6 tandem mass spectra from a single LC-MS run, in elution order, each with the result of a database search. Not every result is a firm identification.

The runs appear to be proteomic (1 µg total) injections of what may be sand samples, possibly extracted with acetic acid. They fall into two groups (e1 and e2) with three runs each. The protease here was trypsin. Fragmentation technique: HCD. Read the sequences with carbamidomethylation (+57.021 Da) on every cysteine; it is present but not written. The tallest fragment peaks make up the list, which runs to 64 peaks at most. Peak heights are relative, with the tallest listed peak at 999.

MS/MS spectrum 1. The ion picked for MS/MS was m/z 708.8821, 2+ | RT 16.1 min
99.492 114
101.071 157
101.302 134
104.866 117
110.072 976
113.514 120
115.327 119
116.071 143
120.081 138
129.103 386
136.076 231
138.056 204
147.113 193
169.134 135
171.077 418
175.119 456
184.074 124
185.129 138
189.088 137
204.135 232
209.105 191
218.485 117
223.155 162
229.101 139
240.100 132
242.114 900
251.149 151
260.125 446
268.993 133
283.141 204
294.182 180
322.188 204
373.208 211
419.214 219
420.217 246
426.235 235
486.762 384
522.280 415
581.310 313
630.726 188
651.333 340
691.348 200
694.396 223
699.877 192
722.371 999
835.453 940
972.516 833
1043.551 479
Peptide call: STALAHLANGPHAR as its M+1 isotope
Probability correct: 99%
Ion assignments:
99.492 114 ?
101.071 157 ?
101.302 134 ?
104.866 117 ?
110.072 976 immonium H
113.514 120 ?
115.327 119 ?
116.071 143 ?
120.081 138 ?
129.103 386 ?
136.076 231 ?
138.056 204 ?
147.113 193 ?
169.134 135 ?
171.077 418 b2-H2O
175.119 456 y1
184.074 124 ?
185.129 138 int. AL
189.088 137 b2
204.135 232 ?
209.105 191 int. AH
218.485 117 ?
223.155 162 int. HL-CO
229.101 139 ?
240.100 132 ?
242.114 900 b3-H2O
251.149 151 int. HL
260.125 446 b3
268.993 133 ?
283.141 204 ?
294.182 180 ?
322.188 204 int. LAH
373.208 211 b4
419.214 219 ?
420.217 246 ?
426.235 235 b5-H2O
486.762 384 y9(2+)
522.280 415 y10(2+)
581.310 313 b6
630.726 188 ?
651.333 340 y6
691.348 200 ?
694.396 223 b7
699.877 192 ?
722.371 999 y7
835.453 940 y8
972.516 833 y9
1043.551 479 y10

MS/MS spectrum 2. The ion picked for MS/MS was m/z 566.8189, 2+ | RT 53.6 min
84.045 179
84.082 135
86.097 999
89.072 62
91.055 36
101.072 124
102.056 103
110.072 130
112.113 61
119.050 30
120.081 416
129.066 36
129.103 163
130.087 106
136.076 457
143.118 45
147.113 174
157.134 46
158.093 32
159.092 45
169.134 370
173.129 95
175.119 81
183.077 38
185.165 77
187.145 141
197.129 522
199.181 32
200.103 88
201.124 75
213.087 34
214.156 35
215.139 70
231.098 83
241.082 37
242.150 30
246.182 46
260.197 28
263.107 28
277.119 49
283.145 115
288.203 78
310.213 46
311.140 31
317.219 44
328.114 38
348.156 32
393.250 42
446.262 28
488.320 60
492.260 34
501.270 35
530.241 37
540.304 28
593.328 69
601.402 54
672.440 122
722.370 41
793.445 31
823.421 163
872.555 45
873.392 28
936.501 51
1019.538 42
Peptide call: (+26)-LGLTEFEAVK
Probability correct: 65%
Ion assignments:
84.045 179 immonium E-H2O
84.082 135 immonium K-NH3
86.097 999 immonium L/I
89.072 62 ?
91.055 36 ?
101.072 124 ?
102.056 103 immonium E
110.072 130 ?
112.113 61 a1
119.050 30 ?
120.081 416 immonium F
129.066 36 ?
129.103 163 y1-H2O
130.087 106 y1-NH3
136.076 457 ?
143.118 45 ?
147.113 174 y1
157.134 46 ?
158.093 32 ?
159.092 45 ?
169.134 370 a2
173.129 95 ?
175.119 81 ?
183.077 38 ?
185.165 77 ?
187.145 141 int. LT-CO
197.129 522 b2
199.181 32 ?
200.103 88 ?
201.124 75 ?
213.087 34 int. TE-H2O
214.156 35 ?
215.139 70 int. LT
231.098 83 int. TE
241.082 37 ?
242.150 30 ?
246.182 46 y2
260.197 28 ?
263.107 28 ?
277.119 49 int. EF
283.145 115 ?
288.203 78 ?
310.213 46 b3
311.140 31 ?
317.219 44 y3
328.114 38 ?
348.156 32 int. FEA
393.250 42 b4-H2O
446.262 28 y4
488.320 60 ?
492.260 34 ?
501.270 35 ?
530.241 37 ?
540.304 28 b5
593.328 69 y5
601.402 54 ?
672.440 122 ?
722.370 41 y6
793.445 31 ?
823.421 163 y7
872.555 45 ?
873.392 28 ?
936.501 51 y8
1019.538 42 ?

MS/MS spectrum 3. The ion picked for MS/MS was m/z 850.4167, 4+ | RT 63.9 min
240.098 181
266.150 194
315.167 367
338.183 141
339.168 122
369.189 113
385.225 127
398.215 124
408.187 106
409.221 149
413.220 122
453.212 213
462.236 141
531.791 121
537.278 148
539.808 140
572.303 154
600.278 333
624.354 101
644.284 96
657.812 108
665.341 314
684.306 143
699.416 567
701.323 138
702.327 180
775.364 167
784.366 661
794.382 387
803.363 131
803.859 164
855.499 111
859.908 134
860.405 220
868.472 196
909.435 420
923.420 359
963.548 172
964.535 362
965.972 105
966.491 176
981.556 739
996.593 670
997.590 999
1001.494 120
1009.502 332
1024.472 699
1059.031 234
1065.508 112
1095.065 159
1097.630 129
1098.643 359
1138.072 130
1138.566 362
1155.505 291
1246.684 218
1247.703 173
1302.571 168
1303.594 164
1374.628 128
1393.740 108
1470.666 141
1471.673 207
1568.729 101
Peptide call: SQVFSTAADSQSAVSIVIYEGERPMVMDNHK as its M+2 isotope
Probability correct: 90%
Ion assignments:
240.098 181 ?
266.150 194 ?
315.167 367 b3
338.183 141 ?
339.168 122 ?
369.189 113 ?
385.225 127 ?
398.215 124 y3
408.187 106 ?
409.221 149 ?
413.220 122 ?
453.212 213 ?
462.236 141 b4
531.791 121 ?
537.278 148 ?
539.808 140 ?
572.303 154 ?
600.278 333 ?
624.354 101 ?
644.284 96 y5
657.812 108 ?
665.341 314 ?
684.306 143 ?
699.416 567 ?
701.323 138 ?
702.327 180 ?
775.364 167 b8-NH3
784.366 661 ?
794.382 387 ?
803.363 131 y13(2+)
803.859 164 y13(2+) isotope
855.499 111 ?
859.908 134 y14(2+)
860.405 220 y14(2+) isotope
868.472 196 ?
909.435 420 y15(2+)
923.420 359 ?
963.548 172 ?
964.535 362 ?
965.972 105 y16(2+)
966.491 176 ?
981.556 739 ?
996.593 670 ?
997.590 999 ?
1001.494 120 ?
1009.502 332 y17(2+)
1024.472 699 ?
1059.031 234 y18(2+)
1065.508 112 ?
1095.065 159 ?
1097.630 129 ?
1098.643 359 ?
1138.072 130 y20(2+)
1138.566 362 y20(2+) isotope
1155.505 291 ?
1246.684 218 ?
1247.703 173 ?
1302.571 168 ?
1303.594 164 ?
1374.628 128 ?
1393.740 108 ?
1470.666 141 ?
1471.673 207 ?
1568.729 101 ?

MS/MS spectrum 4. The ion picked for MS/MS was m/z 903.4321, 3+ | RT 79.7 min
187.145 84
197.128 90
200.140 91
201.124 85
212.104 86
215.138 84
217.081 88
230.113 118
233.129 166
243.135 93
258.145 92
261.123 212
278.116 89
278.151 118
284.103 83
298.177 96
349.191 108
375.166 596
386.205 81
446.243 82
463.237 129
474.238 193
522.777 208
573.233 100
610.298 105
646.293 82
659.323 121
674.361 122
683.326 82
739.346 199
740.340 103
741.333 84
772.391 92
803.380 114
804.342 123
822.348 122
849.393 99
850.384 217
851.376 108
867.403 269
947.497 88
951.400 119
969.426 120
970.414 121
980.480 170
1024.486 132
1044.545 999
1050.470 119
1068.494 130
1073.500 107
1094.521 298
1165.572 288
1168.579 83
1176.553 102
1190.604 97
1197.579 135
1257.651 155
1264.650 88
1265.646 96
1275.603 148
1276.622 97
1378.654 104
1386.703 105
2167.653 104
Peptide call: AGTQADMFFVPYNVANIQEFNAMK as its M+2 isotope
Probability correct: 95%
Ion assignments:
187.145 84 ?
197.128 90 ?
200.140 91 ?
201.124 85 ?
212.104 86 b3-H2O
215.138 84 ?
217.081 88 ?
230.113 118 b3
233.129 166 ?
243.135 93 ?
258.145 92 ?
261.123 212 y2-NH3
278.116 89 ?
278.151 118 y2
284.103 83 ?
298.177 96 ?
349.191 108 y3
375.166 596 int. PYN
386.205 81 ?
446.243 82 ?
463.237 129 y4
474.238 193 int. VPYN
522.777 208 ?
573.233 100 ?
610.298 105 y5
646.293 82 ?
659.323 121 ?
674.361 122 ?
683.326 82 ?
739.346 199 y6
740.340 103 ?
741.333 84 ?
772.391 92 ?
803.380 114 ?
804.342 123 b8-H2O
822.348 122 b8
849.393 99 y7-H2O
850.384 217 y7-NH3
851.376 108 ?
867.403 269 y7
947.497 88 ?
951.400 119 b9-H2O
969.426 120 b9
970.414 121 ?
980.480 170 y8
1024.486 132 ?
1044.545 999 ?
1050.470 119 b10-H2O
1068.494 130 b10
1073.500 107 y18-NH3(2+)
1094.521 298 y9
1165.572 288 y10
1168.579 83 ?
1176.553 102 ?
1190.604 97 ?
1197.579 135 ?
1257.651 155 ?
1264.650 88 y11
1265.646 96 y11 isotope
1275.603 148 ?
1276.622 97 ?
1378.654 104 y12
1386.703 105 ?
2167.653 104 ?

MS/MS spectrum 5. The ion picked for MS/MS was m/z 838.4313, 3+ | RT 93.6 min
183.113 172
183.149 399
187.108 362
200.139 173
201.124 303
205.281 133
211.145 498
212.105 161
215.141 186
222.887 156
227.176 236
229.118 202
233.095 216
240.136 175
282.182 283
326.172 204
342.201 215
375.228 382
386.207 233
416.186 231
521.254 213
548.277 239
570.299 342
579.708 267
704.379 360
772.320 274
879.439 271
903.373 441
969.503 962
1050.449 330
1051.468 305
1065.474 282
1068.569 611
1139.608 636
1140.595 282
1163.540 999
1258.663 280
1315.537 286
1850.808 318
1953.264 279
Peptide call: DVFSWHMFLPIAVGTAEHVLDK as its M+1 isotope
Probability correct: 90%
Ion assignments:
183.113 172 ?
183.149 399 int. LP-CO
187.108 362 a2
200.139 173 ?
201.124 303 int. LD-CO
205.281 133 ?
211.145 498 int. LP
212.105 161 ?
215.141 186 ?
222.887 156 ?
227.176 236 ?
229.118 202 int. LD
233.095 216 ?
240.136 175 ?
282.182 283 int. PIA
326.172 204 ?
342.201 215 ?
375.228 382 y3
386.207 233 ?
416.186 231 ?
521.254 213 ?
548.277 239 ?
570.299 342 y11(2+)
579.708 267 ?
704.379 360 ?
772.320 274 ?
879.439 271 ?
903.373 441 b7
969.503 962 y9
1050.449 330 b8
1051.468 305 ?
1065.474 282 ?
1068.569 611 y10
1139.608 636 y11
1140.595 282 y20-H2O(2+)
1163.540 999 b9
1258.663 280 ?
1315.537 286 ?
1850.808 318 ?
1953.264 279 ?

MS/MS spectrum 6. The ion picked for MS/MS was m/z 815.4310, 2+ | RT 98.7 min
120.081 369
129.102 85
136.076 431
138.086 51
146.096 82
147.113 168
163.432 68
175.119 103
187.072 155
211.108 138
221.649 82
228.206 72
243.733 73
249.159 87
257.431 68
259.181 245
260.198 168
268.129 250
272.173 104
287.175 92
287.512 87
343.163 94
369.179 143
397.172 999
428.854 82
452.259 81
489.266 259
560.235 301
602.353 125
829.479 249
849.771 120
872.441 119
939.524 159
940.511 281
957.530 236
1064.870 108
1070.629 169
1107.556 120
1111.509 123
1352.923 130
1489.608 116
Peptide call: IN(-nh3)GEYIQNLLNDLK
Probability correct: 75%
Ion assignments:
120.081 369 ?
129.102 85 y1-H2O
136.076 431 immonium Y
138.086 51 ?
146.096 82 ?
147.113 168 y1
163.432 68 ?
175.119 103 ?
187.072 155 int. GE
211.108 138 b2
221.649 82 ?
228.206 72 ?
243.733 73 ?
249.159 87 ?
257.431 68 ?
259.181 245 ?
260.198 168 y2
268.129 250 b3
272.173 104 ?
287.175 92 ?
287.512 87 ?
343.163 94 int. LND
369.179 143 a4
397.172 999 b4
428.854 82 ?
452.259 81 ?
489.266 259 y4
560.235 301 b5
602.353 125 y5
829.479 249 y7
849.771 120 ?
872.441 119 ?
939.524 159 y8-H2O
940.511 281 y8-NH3
957.530 236 y8
1064.870 108 ?
1070.629 169 y9
1107.556 120 ?
1111.509 123 ?
1352.923 130 ?
1489.608 116 ?